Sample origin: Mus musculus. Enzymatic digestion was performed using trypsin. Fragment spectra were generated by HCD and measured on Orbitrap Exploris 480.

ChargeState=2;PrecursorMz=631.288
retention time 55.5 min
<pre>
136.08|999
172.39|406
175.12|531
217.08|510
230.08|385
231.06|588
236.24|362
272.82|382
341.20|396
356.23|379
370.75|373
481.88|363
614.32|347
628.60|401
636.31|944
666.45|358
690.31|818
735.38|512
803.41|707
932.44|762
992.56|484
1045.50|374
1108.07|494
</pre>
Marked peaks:
y3	341.20
y6	690.31
y7	803.41
y8	932.44
b2	231.06
Top hit: DDVELSDFHGK (prob. 0.99)
Monoisotopic mass: 1260.5622 Da
Explained intensity: 28%
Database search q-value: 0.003
Protein match: Pyruvate dehydrogenase phosphatase regulatory subunit, mitochondrial (Pdpr, Q7TSQ8)
Taxon: Mus musculus
Observed mass: 1260.561 Da